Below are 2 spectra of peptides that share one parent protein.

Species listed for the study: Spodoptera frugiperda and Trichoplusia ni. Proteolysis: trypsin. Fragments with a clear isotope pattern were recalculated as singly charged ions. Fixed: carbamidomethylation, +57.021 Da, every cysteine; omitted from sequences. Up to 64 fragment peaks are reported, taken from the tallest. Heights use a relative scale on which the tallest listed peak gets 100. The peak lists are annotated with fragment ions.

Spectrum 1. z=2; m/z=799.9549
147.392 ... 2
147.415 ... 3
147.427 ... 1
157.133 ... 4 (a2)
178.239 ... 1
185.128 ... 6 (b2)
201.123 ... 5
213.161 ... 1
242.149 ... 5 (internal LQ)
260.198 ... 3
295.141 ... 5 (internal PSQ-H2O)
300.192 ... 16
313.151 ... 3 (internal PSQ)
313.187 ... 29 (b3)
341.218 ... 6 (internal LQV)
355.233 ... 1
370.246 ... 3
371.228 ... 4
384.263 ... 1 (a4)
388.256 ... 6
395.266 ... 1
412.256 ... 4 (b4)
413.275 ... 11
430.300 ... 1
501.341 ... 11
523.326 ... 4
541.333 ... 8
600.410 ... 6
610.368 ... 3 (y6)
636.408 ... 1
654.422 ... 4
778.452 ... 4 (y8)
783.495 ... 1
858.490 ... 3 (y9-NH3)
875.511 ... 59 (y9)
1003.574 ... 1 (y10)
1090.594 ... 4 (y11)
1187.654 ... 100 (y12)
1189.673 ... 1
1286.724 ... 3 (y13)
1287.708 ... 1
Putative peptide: ALQVPSQPPAPAVAPR
Probability: 0.99

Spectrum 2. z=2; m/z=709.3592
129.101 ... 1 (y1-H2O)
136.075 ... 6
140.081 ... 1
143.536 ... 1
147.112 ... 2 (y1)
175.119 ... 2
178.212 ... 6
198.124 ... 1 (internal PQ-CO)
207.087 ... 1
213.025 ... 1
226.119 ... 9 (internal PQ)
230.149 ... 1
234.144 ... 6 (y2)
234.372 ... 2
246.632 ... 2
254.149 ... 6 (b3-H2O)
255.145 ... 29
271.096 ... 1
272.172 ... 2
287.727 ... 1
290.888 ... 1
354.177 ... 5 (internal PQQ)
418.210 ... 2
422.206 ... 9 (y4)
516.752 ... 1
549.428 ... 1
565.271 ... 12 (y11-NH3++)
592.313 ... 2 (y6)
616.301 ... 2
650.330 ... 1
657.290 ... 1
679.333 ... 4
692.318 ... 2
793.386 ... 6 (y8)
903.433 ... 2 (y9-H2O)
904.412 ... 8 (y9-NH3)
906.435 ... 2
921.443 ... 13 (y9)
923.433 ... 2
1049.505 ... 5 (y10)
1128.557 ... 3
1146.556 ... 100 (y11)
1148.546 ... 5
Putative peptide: GTIPQQNSGIGMSK
Probability: 0.99

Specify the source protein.
Coiled-coil domain-containing protein AGAP005037 isoform X1 (LOC113504335, A0A7E5WNY7, Trichoplusia ni).